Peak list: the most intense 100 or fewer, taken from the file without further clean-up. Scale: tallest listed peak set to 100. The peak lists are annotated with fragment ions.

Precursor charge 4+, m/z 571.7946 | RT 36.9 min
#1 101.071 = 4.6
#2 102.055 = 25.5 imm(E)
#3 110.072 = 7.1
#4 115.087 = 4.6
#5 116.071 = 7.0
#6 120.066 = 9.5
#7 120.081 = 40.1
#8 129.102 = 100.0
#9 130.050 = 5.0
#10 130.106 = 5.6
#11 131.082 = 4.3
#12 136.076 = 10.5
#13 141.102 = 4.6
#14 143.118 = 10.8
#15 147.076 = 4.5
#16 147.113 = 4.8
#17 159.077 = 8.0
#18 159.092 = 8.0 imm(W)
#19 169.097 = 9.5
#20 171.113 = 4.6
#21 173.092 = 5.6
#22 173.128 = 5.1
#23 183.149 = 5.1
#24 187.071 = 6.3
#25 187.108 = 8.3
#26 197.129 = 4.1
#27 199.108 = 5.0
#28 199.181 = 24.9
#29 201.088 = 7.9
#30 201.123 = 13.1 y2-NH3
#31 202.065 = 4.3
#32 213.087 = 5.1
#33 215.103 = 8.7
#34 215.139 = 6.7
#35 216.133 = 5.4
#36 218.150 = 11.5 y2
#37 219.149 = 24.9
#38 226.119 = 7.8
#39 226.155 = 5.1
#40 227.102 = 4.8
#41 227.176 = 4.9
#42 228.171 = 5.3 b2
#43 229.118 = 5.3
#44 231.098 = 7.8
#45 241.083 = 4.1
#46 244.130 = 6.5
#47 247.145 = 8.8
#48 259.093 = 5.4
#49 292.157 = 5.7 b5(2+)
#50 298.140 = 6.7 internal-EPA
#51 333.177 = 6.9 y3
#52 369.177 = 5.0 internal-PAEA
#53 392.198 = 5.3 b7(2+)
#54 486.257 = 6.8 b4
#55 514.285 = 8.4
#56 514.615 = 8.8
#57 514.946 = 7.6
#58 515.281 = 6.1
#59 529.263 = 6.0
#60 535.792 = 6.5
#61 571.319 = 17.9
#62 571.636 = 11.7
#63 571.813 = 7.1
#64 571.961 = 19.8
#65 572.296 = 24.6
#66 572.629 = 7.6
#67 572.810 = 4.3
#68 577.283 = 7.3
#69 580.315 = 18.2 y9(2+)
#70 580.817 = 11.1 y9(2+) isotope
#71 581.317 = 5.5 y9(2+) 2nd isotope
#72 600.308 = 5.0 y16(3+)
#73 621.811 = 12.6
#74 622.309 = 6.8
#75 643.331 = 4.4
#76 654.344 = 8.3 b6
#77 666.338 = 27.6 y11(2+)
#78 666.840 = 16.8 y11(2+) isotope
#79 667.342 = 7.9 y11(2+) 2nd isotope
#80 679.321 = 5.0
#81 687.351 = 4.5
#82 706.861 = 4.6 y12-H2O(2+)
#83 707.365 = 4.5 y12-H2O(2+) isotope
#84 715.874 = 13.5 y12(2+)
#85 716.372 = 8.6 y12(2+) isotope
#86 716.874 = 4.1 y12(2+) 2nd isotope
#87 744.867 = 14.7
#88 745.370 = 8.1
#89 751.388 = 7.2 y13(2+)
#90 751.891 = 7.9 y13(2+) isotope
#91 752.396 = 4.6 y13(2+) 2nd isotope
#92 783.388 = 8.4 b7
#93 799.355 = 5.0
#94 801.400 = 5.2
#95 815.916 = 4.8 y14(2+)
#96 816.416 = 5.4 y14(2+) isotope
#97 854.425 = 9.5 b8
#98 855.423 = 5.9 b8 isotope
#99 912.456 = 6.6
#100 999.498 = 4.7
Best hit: VKEEPAEAVGDWRKNIEDKA
Confidence: 0.99
Next best: n/a
Modifications: none; Formula: C99H158N28O34; Theoretical neutral mass: 2283.1495 Da; Mass error: -0.1 ppm; Intensity explained: 31%; Bond coverage: 10 of 19; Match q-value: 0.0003; Protein match: Troponin I (B9VJM2); Protein positions: 143-162; Observed mass: 2283.149 Da

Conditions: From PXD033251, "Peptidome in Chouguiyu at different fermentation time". organism=Siniperca chuatsi. Sample details: material: fermented fish (Chouguiyu); treatment: spontaneous fermentation; time: 8 days fermentation; extract: peptide extract (0.01 M HCl, ethanol deproteinised). A protease was not used on the sample before the peptides were measured. Instrument = Q Exactive HF; fragmentation = HCD.